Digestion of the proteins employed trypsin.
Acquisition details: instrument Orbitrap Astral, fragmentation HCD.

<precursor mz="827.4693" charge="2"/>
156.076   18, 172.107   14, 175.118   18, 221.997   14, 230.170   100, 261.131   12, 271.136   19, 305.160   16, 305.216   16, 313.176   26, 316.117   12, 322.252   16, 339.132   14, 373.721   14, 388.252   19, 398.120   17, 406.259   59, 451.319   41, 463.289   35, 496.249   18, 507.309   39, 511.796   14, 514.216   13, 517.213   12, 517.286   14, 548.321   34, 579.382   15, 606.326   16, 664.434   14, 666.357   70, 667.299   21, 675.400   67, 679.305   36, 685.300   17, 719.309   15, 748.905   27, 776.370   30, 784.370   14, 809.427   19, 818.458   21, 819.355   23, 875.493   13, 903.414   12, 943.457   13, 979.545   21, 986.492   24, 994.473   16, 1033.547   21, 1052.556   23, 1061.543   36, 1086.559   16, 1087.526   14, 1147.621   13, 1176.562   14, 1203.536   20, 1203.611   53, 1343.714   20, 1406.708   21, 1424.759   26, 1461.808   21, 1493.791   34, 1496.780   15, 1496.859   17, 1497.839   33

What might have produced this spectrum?
[+304.2071]-TTPAAEDAAAK[+304.2071]
Confidence in the match: high, 99%
Could also be: none

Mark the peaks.
675.400 [b4], 406.259 [b1], 1203.611 [b10], 451.319 [y1], 507.309 [b2], 1061.543 [b8], 818.458 [p-18(2+)], 1033.547 [y8-17], 979.545 [y7], 305.216 [whole tag], 517.286 [y8-17(2+)], 664.434 [y4], 875.493 [b6], 1147.621 [y9]

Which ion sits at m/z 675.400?
You are looking at b4 at m/z 675.400, which corresponds to the first 4 residues (TTPA), charge 1+.

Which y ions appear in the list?
y1, y4, y7 and y9.

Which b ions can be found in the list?
b1, b2, b4, b6, b8 and b10.